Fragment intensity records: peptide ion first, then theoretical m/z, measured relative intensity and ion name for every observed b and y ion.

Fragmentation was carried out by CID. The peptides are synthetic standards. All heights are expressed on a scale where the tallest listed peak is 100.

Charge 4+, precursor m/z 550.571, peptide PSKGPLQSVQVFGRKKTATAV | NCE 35
185.092|3% (b_2)
189.123|2% (y_2)
290.171|2% (y_3)
290.676|7% (b_6(2+))
311.194|2% (y_9(3+))
313.187|4% (b_3)
354.706|5% (b_7(2+))
361.208|1% (y_4)
370.208|1% (b_4)
398.222|4% (b_8(2+))
435.926|3% (y_12(3+))
447.756|6% (b_9(2+))
462.256|3% (y_5)
466.288|2% (y_9(2+))
467.261|2% (b_5)
468.949|5% (y_13(3+))
494.612|6% (b_14(3+))
497.960|8% (y_14(3+))
511.785|7% (b_10(2+))
537.311|12% (b_15(3+))
539.822|10% (y_10(2+))
540.646|11% (y_15(3+))
561.319|1% (b_11(2+))
578.340|7% (y_16(3+))
580.345|9% (b_6)
589.356|18% (y_11(2+))
590.351|5% (y_6)
610.691|5% (y_17(3+))
613.691|2% (b_17(3+))
629.699|7% (y_18(3+))
634.854|3% (b_12(2+))
637.371|8% (b_18(3+))
653.385|39% (y_12(2+))
663.364|3% (b_13(2+))
671.053|13% (b_19(3+))
672.397|25% (y_19(3+))
694.732|31% (b_20(3+))
701.408|93% (y_20(3+))
702.920|32% (y_13(2+))
708.404|9% (b_7)
718.446|4% (y_7)
741.415|1% (b_14(2+))
746.436|100% (y_14(2+))
795.436|2% (b_8)
810.465|22% (y_15(2+))
867.007|2% (y_16(2+))
869.510|2% (b_16(2+))
874.547|1% (y_8)
894.504|2% (b_9)
915.533|3% (y_17(2+))
944.044|14% (y_18(2+))

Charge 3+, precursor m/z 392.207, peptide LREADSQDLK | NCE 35
130.602|4% (y_2(2+))
147.113|11% (y_1)
235.640|11% (b_4(2+))
252.145|4% (y_4(2+))
260.197|100% (y_2)
270.192|11% (b_2)
293.153|46% (b_5(2+))
295.661|30% (y_5(2+))
336.669|41% (b_6(2+))
353.174|7% (y_6(2+))
375.224|55% (y_3)
399.235|5% (b_3)
400.698|5% (b_7(2+))
458.212|46% (b_8(2+))
470.272|18% (b_4)
503.282|21% (y_4)
514.754|5% (b_9(2+))
531.265|5% (y_9(2+))
585.299|23% (b_5)
590.314|36% (y_5)
672.331|4% (b_6)
705.341|7% (y_6)

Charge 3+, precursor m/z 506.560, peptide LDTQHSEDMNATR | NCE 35
175.119|2% (y_1)
229.118|18% (b_2)
231.127|3% (y_4(2+))
276.167|10% (y_2)
296.647|4% (y_5(2+))
330.166|2% (b_3)
341.661|1% (b_6(2+))
347.204|24% (y_3)
354.161|3% (y_6(2+))
406.183|10% (b_7(2+))
418.682|8% (y_7(2+))
458.225|3% (b_4)
461.247|47% (y_4)
462.198|18% (y_8(2+))
463.696|19% (b_8(2+))
529.216|14% (b_9(2+))
530.727|11% (y_9(2+))
586.238|13% (b_10(2+))
592.287|14% (y_5)
594.757|5% (y_10(2+))
595.283|6% (b_5)
621.756|6% (b_11(2+))
645.281|100% (y_11(2+))
672.280|2% (b_12(2+))
702.794|77% (y_12(2+))
707.314|14% (y_6)
811.358|3% (b_7)
836.357|2% (y_7)
923.389|2% (y_8)
926.385|7% (b_8)
1057.426|2% (b_9)
1060.448|1% (y_9)

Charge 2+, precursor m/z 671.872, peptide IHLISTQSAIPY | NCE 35
279.134|48% (y_2)
392.218|2% (y_3)
532.809|2% (b_10(2+))
581.335|2% (b_11(2+))
951.526|4% (b_9)
1064.610|100% (b_10)

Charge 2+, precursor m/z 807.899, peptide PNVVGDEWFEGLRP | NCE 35
272.172|5% (y_2)
311.171|16% (b_3)
385.256|2% (y_3)
410.240|9% (b_4)
442.277|15% (y_4)
467.261|2% (b_5)
571.320|10% (y_5)
582.288|11% (b_6)
652.817|2% (y_11(2+))
702.351|4% (y_12(2+))
711.331|4% (b_7)
718.388|22% (y_6)
750.367|100% (b_13(2+))
759.373|12% (y_13(2+))
897.410|7% (b_8)
904.468|17% (y_7)
1033.510|21% (y_8)
1044.479|4% (b_9)
1148.537|7% (y_9)
1173.521|7% (b_10)
1205.559|49% (y_10)
1304.627|24% (y_11)
1343.627|10% (b_12)
1403.695|8% (y_12)
1517.738|1% (y_13)

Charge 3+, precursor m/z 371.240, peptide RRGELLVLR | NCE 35
157.108|8% (b_2(2+))
175.119|44% (y_1)
185.619|11% (b_3(2+))
194.139|9% (y_3(2+))
250.140|69% (b_4(2+))
288.203|33% (y_2)
306.682|13% (b_5(2+))
307.223|5% (y_5(2+))
313.210|1% (b_2)
363.224|34% (b_6(2+))
371.745|1% (y_6(2+))
387.271|66% (y_3)
400.255|2% (y_7(2+))
412.759|100% (b_7(2+))
469.301|44% (b_8(2+))
478.306|21% (y_8(2+))
499.274|32% (b_4)
500.355|47% (y_4)
612.358|9% (b_5)
613.440|25% (y_5)
725.442|4% (b_6)
742.482|2% (y_6)
799.504|4% (y_7)
824.510|3% (b_7)

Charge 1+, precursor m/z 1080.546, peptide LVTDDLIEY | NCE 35
429.234|3% (b_4)
537.292|1% (y_4)
544.261|8% (b_5)
657.345|45% (b_6)
767.346|1% (y_6)
770.429|89% (b_7)
868.393|8% (y_7)
899.472|100% (b_8)

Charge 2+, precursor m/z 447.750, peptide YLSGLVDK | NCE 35
277.155|33% (b_2)
361.208|1% (y_3)
364.187|3% (b_3)
531.314|5% (y_5)
618.346|100% (y_6)
731.430|3% (y_7)

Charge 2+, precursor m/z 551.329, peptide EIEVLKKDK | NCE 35
243.134|8% (b_2)
262.140|17% (y_2)
372.177|25% (b_3)
390.235|17% (y_3)
430.266|25% (y_7(2+))
471.245|42% (b_4)
478.277|33% (b_8(2+))
518.330|42% (y_4)
584.329|8% (b_5)
631.414|25% (y_5)
712.424|8% (b_6)
730.482|25% (y_6)
840.519|17% (b_7)
859.525|42% (y_7)
955.546|100% (b_8)

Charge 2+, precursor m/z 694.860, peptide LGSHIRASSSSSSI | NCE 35
395.204|13% (b_4)
480.230|16% (y_5)
508.288|34% (b_5)
566.291|24% (y_11(2+))
609.807|9% (y_12(2+))
638.318|8% (y_13(2+))
664.389|5% (b_6)
735.426|2% (b_7)
881.432|100% (y_9)
994.516|29% (y_10)

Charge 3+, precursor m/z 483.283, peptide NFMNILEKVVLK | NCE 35
262.119|14% (b_2)
359.265|3% (y_3)
393.159|2% (b_3)
414.781|2% (y_7(2+))
458.334|33% (y_4)
471.323|2% (y_8(2+))
528.345|14% (y_9(2+))
586.429|1% (y_5)
593.865|100% (y_10(2+))
594.826|91% (b_10(2+))
667.399|19% (y_11(2+))
715.471|1% (y_6)

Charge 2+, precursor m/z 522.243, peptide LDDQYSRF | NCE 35
166.086|17% (y_1)
229.118|54% (b_2)
286.645|1% (y_4(2+))
322.187|25% (y_2)
344.145|21% (b_3)
350.674|1% (y_5(2+))
408.188|15% (y_6(2+))
409.219|85% (y_3)
439.704|46% (b_7(2+))
465.701|2% (y_7(2+))
472.204|28% (b_4)
572.283|100% (y_4)
635.267|23% (b_5)
700.341|29% (y_5)
722.299|5% (b_6)
815.368|90% (y_6)
878.400|34% (b_7)
930.395|19% (y_7)

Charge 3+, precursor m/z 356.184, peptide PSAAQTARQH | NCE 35
156.077|9% (y_1)
185.092|6% (b_2)
256.129|3% (b_3)
284.135|1% (y_2)
306.664|3% (y_5(2+))
327.166|3% (b_4)
370.694|3% (y_6(2+))
392.209|3% (b_8(2+))
406.212|9% (y_7(2+))
440.236|5% (y_3)
441.731|37% (y_8(2+))
455.225|2% (b_5)
456.238|7% (b_9(2+))
485.247|100% (y_9(2+))
511.274|6% (y_4)
612.321|7% (y_5)
740.380|1% (y_6)